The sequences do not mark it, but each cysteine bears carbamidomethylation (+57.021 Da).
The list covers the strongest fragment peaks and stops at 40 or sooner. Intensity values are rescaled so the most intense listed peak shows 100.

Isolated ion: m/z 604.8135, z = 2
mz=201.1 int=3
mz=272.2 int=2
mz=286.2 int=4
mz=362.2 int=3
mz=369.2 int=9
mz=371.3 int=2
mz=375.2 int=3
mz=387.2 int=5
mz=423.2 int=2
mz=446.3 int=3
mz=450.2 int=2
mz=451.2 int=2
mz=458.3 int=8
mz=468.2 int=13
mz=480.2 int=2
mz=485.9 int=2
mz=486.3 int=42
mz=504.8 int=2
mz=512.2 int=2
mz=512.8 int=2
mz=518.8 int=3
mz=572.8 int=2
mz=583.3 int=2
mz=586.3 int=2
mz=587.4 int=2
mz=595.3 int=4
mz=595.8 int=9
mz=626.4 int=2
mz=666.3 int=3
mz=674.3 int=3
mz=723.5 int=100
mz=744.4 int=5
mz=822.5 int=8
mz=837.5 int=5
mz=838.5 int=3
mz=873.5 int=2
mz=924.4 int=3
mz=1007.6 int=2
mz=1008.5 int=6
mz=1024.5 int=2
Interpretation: SIGEVPPPEGAR, probability 90%
Mods: none; Calculated mass: 1207.6197 Da; Matched intensity: 78%; Cleavages seen: 4 of 11; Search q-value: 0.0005; From protein: Gfo/Idh/MocA-like oxidoreductase N-terminal domain-containing protein (AB1Y20_000186, A0AB34K8N8); Precursor neutral mass: 1207.612 Da; Order not fixed by the main ion series: S1-I2, G3-E4, P7-R12
Peak identities:
mz=201.1 int=3 "b2"
mz=272.2 int=2 "?"
mz=286.2 int=4 "y3-NH3"
mz=362.2 int=3 "y7++"
mz=369.2 int=9 "b4-H2O"
mz=371.3 int=2 "?"
mz=375.2 int=3 "?"
mz=387.2 int=5 "b4"
mz=423.2 int=2 "?"
mz=446.3 int=3 "?"
mz=450.2 int=2 "?"
mz=451.2 int=2 "?"
mz=458.3 int=8 "a5"
mz=468.2 int=13 "b5-H2O"
mz=480.2 int=2 "?"
mz=485.9 int=2 "?"
mz=486.3 int=42 "b5"
mz=504.8 int=2 "y10++"
mz=512.2 int=2 "y5-NH3"
mz=512.8 int=2 "?"
mz=518.8 int=3 "?"
mz=572.8 int=2 "?"
mz=583.3 int=2 "b6"
mz=586.3 int=2 "?"
mz=587.4 int=2 "?"
mz=595.3 int=4 "?"
mz=595.8 int=9 "precursor-H2O++"
mz=626.4 int=2 "y6"
mz=666.3 int=3 "?"
mz=674.3 int=3 "?"
mz=723.5 int=100 "y7"
mz=744.4 int=5 "?"
mz=822.5 int=8 "y8"
mz=837.5 int=5 "?"
mz=838.5 int=3 "?"
mz=873.5 int=2 "?"
mz=924.4 int=3 "?"
mz=1007.6 int=2 "?"
mz=1008.5 int=6 "y10"
mz=1024.5 int=2 "?"

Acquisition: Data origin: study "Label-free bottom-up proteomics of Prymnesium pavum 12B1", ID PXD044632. organism=Prymnesium parvum. The sample: strain: 12B1; material: lyophilized cell pellet; extract: tryptic peptides (urea/SDS lysate). Digestion: trypsin. The peptide ions were fragmented by CID; the mass spectrometer was Orbitrap Fusion. Fragment tolerance: 0.5 m/z.